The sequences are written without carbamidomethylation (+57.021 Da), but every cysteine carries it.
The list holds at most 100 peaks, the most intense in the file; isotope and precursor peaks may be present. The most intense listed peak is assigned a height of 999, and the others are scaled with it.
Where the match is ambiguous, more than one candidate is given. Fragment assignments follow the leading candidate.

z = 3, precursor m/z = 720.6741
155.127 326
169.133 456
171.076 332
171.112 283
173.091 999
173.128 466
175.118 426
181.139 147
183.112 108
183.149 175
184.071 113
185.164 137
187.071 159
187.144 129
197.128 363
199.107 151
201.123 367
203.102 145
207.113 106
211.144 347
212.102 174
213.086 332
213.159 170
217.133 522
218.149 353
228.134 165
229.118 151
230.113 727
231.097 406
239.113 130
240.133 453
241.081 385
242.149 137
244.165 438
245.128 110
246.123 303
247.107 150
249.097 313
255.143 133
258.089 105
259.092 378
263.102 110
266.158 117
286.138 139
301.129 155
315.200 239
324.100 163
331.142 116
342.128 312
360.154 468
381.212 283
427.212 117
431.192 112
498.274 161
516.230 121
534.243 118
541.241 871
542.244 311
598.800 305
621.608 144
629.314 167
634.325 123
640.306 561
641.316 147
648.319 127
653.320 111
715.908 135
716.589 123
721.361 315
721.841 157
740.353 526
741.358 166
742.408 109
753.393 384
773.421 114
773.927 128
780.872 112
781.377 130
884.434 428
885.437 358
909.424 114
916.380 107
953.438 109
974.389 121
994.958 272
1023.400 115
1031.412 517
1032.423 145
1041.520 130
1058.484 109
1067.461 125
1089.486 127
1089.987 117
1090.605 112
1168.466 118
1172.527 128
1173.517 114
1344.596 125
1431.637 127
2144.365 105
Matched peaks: 218.149 [y2+ +AK], 381.212 [y3+ +Y], 541.241 [y4+ +C], 640.306 [y5+ +V], 753.393 [y6+ +L], 884.434 [y7+ +M], 1172.527 [y9+ +CQ], 1344.596 [y11+ +TA], 1431.637 [y12+ +S], 173.091 [b2+ +TA], 230.113 [b3+ +G], 201.123 [y2-NH3+], 212.102 [b3-H2O+], 242.149 [internal AGL], 542.244 [y4+ isotope], 641.316 [y5+ isotope], 885.437 [y7+ isotope]
Call: TAGLEEKSTACQMLVCYAK (0.99)
Modified residues: only the fixed ones
Molecular formula: C90H150N24O31S3
Share of listed intensity explained: 28%
Organism: Homo sapiens

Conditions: Sample organism: Homo sapiens. The sample: strain: MDA-MB-231; material: conditioned medium (secretome); method: SILAC, Q Exactive. Protease for the digest: trypsin. Acquired with HCD fragmentation.